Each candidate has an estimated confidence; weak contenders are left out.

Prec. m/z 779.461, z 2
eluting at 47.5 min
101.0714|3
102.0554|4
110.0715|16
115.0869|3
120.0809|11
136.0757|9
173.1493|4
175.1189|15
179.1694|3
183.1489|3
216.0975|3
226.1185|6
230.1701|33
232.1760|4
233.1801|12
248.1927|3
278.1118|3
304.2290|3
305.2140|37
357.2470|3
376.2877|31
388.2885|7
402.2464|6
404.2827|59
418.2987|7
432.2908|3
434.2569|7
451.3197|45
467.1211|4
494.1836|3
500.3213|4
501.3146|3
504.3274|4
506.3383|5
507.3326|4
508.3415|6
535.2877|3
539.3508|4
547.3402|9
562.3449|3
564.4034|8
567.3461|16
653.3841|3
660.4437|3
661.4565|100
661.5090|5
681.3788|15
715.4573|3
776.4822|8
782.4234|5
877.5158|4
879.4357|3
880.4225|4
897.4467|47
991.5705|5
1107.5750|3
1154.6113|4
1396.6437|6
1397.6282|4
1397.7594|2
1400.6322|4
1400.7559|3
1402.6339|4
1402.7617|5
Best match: (+304.21)-VYNTDPLK(+304.21), 99%
Mods: a TMTpro tag on the N-terminus and a TMTpro tag on K8
Elemental formula: C59[13C]14H118N12[15N]4O20
Calculated mass: 1556.9059 Da
From protein: WD repeat domain phosphoinositide-interacting protein 3 (WDR45B, Q5MNZ6)
Position in protein: 35-42
Protein's organism: Homo sapiens
Assigned peaks: y3 (661.4565), b1 (404.2827), y1 (451.3197), tag ion (305.2140), a1 (376.2877), b2 (567.3461), imm. Y (136.0757), y4 (776.4822), y2 (564.4034), y6 (991.5705), a2 (539.3508), internal YNTD (494.1836), internal YN (278.1118), internal NT (216.0975)

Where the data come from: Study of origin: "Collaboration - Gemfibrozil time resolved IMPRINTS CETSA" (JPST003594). Taxonomy: Homo sapiens. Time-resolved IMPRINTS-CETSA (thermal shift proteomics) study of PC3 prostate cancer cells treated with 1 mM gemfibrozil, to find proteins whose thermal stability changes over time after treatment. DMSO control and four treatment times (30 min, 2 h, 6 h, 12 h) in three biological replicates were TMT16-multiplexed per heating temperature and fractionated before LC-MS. PC3 cells treated with gemfibrozil or DMSO, heat-challenged at several temperatures, soluble proteins digested, TMT16 labelled and pooled per temperature, fractionated offline, analysed on a Q Exactive. Sample details: strain: PC3; fraction: 12. The digestion used trypsin. The spectra come from Q Exactive, and fragmentation was by HCD.